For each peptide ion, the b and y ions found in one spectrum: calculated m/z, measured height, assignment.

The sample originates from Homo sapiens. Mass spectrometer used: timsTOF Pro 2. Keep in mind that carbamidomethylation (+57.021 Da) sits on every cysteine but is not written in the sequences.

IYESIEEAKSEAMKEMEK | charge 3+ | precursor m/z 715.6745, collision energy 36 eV
(277.155,1316) <b2>, (406.197,6709) <b3>, (407.196,6055) <y3>,
(536.238,4080) <y4>, (541.746,6841) <y9++>, (605.794,1316) <y10++>,
(641.312,4604) <y11++>, (664.333,3289) <y5>, (770.355,1448) <y13++>,
(795.374,1316) <y6>, (866.411,5396) <y7>, (870.413,10000) <y15++>,
(934.934,5791) <y16++>, (935.434,4868) <b16++>, (935.436,5791) <b8>,
(995.454,1448) <y8>, (1016.466,3289) <y17++>, (1082.486,1316) <y9>,
(1210.581,3948) <y10>, (1281.618,6187) <y11>, (1410.660,8423) <y12>,
(1481.683,2632) <b13>

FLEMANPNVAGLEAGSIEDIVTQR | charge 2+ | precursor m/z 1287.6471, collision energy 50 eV
(390.202,5122) <b3>, (616.378,9268) <y5>, (706.323,3171) <b6>,
(917.419,10000) <b8>, (1117.585,2683) <y10>, (1188.622,2683) <y11>

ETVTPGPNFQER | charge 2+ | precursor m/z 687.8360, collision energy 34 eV
(304.162,2198) <y2>, (330.166,4915) <b3>, (431.214,1897) <b4>,
(432.220,431) <y3>, (579.289,1509) <y4>, (585.288,2759) <b6>,
(693.331,1035) <y5>, (790.384,2457) <y6>, (847.406,1982) <y7>,
(944.458,10000) <y8>, (1045.506,2457) <y9>, (1144.575,517) <y10>,
(1200.553,1337) <b11>

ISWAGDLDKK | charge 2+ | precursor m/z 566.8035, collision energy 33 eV
(275.208,9902) <y2>, (387.203,3591) <b3>, (390.235,2913) <y3>,
(458.240,4077) <b4>, (503.319,2233) <y4>, (618.346,4370) <y5>,
(630.288,4951) <b6>, (675.367,10000) <y6>, (746.404,4370) <y7>,
(932.484,971) <y8>, (1019.516,3398) <y9>

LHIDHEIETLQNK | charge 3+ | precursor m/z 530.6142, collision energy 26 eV
(251.150,4236) <b2>, (261.156,2463) <y2>, (308.664,2512) <b5++>,
(364.234,2661) <b3>, (373.185,10000) <b6++>, (389.214,1182) <y3>,
(429.727,2365) <b7++>, (479.261,3989) <b4>, (494.248,2561) <b8++>,
(502.298,1675) <y4>, (544.772,2217) <b9++>, (556.291,1921) <y9++>,
(601.314,2661) <b10++>, (603.346,5371) <y5>, (613.804,2463) <y10++>,
(616.320,690) <b5>, (665.344,1182) <b11++>, (670.346,1331) <y11++>,
(732.389,2365) <y6>, (738.876,1232) <y12++>, (745.363,2661) <b6>,
(845.473,1331) <y7>, (858.447,2463) <b7>, (974.515,1331) <y8>,
(987.489,3350) <b8>, (1088.537,1724) <b9>, (1111.574,1281) <y9>,
(1226.601,2217) <y10>

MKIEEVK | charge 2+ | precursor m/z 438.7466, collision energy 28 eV
(147.113,1626) <y1>, (246.181,2379) <y2>, (260.143,1335) <b2>,
(373.227,2039) <b3>, (375.224,1893) <y3>, (502.269,1577) <b4>,
(504.266,3567) <y4>, (617.350,10000) <y5>, (631.312,1407) <b5>,
(730.380,801) <b6>, (745.445,5483) <y6>

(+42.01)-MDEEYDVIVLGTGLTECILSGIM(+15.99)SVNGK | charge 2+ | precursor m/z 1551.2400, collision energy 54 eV
(318.177,10000) <y3>, (924.329,1765) <b7>, (1021.535,4854) <y10>,
(1037.413,1617) <b8>, (1136.482,3381) <b9>, (1249.566,6470) <b10>

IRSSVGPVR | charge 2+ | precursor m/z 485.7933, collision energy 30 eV
(270.192,1565) <b2>, (357.224,2856) <b3>, (428.262,7144) <y4>,
(444.257,2856) <b4>, (527.330,2925) <y5>, (543.325,6768) <b5>,
(600.346,986) <b6>, (614.362,4421) <y6>, (697.399,6226) <b7>,
(701.394,10000) <y7>, (796.468,1871) <b8>

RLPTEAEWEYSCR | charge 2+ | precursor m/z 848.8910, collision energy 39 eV
(585.245,7402) <y4>, (597.336,10000) <b5>, (900.367,5322) <y6>,
(1100.447,5845) <y8>, (1229.489,6104) <y9>, (1362.632,2598) <b11>

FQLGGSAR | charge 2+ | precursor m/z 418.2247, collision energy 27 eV
(246.156,815) <y2>, (276.134,1693) <b2>, (390.210,1442) <y4>,
(447.231,4202) <y5>, (560.315,10000) <y6>, (688.374,2727) <y7>

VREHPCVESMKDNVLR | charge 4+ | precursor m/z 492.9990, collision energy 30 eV
(256.177,1885) <b2>, (288.203,10000) <y2>, (385.219,4016) <b3>,
(387.271,5981) <y3>, (390.185,6885) <b6++>, (481.758,3525) <y8++>,
(501.314,7129) <y4>, (504.240,4917) <b8++>, (522.278,5981) <b4>,
(616.341,4509) <y5>, (744.436,820) <y6>, (779.362,901) <b6>,
(875.477,1721) <y7>, (962.509,3689) <y8>

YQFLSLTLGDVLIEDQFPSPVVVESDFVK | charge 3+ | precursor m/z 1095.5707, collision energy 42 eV
(559.808,3088) <y10++>, (651.851,9414) <y12++>, (724.351,10000) <y6>,
(725.385,5439) <y13++>, (823.420,8530) <y7>, (922.488,3088) <y8>,
(967.991,3823) <y17++>, (1023.551,7207) <b9>, (1302.694,9561) <y12>,
(1350.730,4119) <b12>